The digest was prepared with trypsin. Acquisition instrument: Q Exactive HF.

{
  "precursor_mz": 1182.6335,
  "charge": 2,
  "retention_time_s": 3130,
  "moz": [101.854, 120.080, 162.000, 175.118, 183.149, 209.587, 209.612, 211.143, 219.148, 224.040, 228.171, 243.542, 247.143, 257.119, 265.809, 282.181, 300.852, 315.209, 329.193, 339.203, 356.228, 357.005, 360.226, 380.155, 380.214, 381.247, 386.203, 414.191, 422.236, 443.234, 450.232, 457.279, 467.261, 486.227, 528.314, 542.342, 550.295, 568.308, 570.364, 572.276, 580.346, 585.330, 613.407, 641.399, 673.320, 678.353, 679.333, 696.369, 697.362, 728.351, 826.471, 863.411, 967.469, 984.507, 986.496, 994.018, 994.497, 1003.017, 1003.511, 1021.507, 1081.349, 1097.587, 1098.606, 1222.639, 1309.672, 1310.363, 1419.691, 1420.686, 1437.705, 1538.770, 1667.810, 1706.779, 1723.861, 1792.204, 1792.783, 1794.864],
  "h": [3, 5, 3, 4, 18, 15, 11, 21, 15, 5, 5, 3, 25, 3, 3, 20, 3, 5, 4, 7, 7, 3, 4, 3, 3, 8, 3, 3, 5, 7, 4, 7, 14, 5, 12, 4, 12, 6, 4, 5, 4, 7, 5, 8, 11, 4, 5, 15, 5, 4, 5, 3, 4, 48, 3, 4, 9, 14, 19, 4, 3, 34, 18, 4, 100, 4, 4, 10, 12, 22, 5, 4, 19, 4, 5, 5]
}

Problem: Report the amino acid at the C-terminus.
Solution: Arginine, written R.

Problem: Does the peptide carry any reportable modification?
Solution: The answer is no.

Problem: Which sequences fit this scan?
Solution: VFLPLAGQTQPDLPTLTENGPR (prob. 99%)

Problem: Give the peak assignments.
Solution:
1309.672  y12
984.507  y9
1097.587  y10
247.143  b2
1538.770  y14
211.143  LP internal
282.181  PLA internal
1723.861  y16
1003.511  y19++ isotope
183.149  LP-CO internal
219.148  a2
467.261  PLAGQ internal
1003.017  y19++
673.320  y6
1420.686  y13-NH3
994.497  y19-NH3++
641.399  b6
443.234  y4
339.203  PLAG internal
457.279  b4
568.308  PLAGQT internal
120.080  Imm-F
613.407  a6
826.471  b8
572.276  y5
175.118  y1
329.193  y3
967.469  y9-NH3
360.226  b3
994.018  y19-H2O++
570.364  b5

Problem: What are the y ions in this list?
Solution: y1, y3, y4, y5, y6, y9, y10, y12, y14, y16 and y19.

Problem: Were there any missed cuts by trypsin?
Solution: It has none.